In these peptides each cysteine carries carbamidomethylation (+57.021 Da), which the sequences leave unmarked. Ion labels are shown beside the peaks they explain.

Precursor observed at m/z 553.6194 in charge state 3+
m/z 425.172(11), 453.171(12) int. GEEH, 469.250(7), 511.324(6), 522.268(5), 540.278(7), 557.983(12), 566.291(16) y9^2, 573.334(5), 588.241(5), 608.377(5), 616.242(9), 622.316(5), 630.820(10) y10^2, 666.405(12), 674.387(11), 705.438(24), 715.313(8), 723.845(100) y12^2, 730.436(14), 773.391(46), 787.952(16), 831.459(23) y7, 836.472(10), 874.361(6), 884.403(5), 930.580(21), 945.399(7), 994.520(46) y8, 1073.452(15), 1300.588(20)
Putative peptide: IVGEEHYETAQRVK (90%)
PTMs: none | Chemical formula: C72H115N21O24 | Monoisotopic mass: 1657.8424 Da | Intensity explained: 42% | Bonds covered: 5 of 13 | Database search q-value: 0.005 | From protein: ATP synthase subunit beta, chloroplastic (atpB, A0A8F5NZX9) | Taxon: Arabidopsis thaliana | Neutral mass: 1657.836 Da

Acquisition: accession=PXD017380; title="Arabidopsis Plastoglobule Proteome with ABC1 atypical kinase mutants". Origin (species): Arabidopsis thaliana. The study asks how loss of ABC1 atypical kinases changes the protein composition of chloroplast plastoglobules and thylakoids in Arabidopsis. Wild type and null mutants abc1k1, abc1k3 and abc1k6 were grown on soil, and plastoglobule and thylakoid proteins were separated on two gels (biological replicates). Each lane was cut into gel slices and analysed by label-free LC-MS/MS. Sample conditions: strain: Col-0; time: 2.5 weeks growth; medium: soil, 16 hour photoperiod. Proteins were digested with trypsin. Instrument of acquisition: Q Exactive.